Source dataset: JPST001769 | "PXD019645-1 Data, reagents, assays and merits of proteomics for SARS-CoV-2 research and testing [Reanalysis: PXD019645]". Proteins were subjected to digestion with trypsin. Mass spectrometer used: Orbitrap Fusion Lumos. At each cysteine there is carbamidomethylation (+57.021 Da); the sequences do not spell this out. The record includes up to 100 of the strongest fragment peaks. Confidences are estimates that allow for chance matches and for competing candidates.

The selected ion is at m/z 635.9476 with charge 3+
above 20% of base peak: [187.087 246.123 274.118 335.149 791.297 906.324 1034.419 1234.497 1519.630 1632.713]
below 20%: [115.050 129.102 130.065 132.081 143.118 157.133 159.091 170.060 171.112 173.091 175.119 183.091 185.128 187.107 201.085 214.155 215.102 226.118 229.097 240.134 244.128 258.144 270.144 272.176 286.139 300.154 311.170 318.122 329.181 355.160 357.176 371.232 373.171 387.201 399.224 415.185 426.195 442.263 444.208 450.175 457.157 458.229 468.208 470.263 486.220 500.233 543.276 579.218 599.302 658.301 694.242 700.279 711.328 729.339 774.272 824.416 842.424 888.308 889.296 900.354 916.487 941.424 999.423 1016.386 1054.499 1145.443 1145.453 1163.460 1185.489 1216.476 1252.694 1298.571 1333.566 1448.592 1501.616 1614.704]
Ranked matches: {"SWLADVAEKDPDEDCR": "99%"}
PTMs: only the fixed ones; Calculated mass: 1904.8211 Da; Precursor error: -0.0 ppm; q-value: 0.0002; Neutral mass: 1904.821 Da; Stretches of unproven order: S1-W2
Annotated peaks: 175.119 is y(1) | 335.149 is y(2) | 450.175 is y(3) | 579.218 is y(4) | 694.242 is y(5) | 791.297 is y(6) | 906.324 is y(7) | 1034.419 is y(8) | 1163.460 is y(9) | 1234.497 is y(10) | 1333.566 is y(11) | 1448.592 is y(12) | 1519.630 is y(13) | 1632.713 is y(14) | 274.118 is b(2) | 387.201 is b(3) | 318.122 is y(2)-NH3 | 774.272 is y(6)-NH3 | 888.308 is y(7)-H2O | 889.296 is y(7)-NH3 | 1145.453 is y(9)-H2O | 1216.476 is y(10)-H2O | 1501.616 is y(13)-H2O | 1614.704 is y(14)-H2O | 246.123 is a(2) | 143.118 is internal-VA-CO | 157.133 is internal-LA-CO | 171.112 is internal-VA | 173.091 is internal-AE-CO | 185.128 is internal-LA | 187.107 is internal-DV-CO | 201.085 is internal-AE | 215.102 is internal-DV | 240.134 is internal-EK-H2O | 244.128 is internal-KD | 258.144 is internal-EK | 286.139 is internal-ADV | 300.154 is internal-LAD | 311.170 is internal-AEK-H2O | 329.181 is internal-AEK | 355.160 is internal-EKD-H2O | 357.176 is internal-ADVA | 373.171 is internal-EKD | 399.224 is internal-LADV | 415.185 is internal-DVAE | 444.208 is internal-AEKD | 457.157 is internal-DPDE | 159.091 is W immonium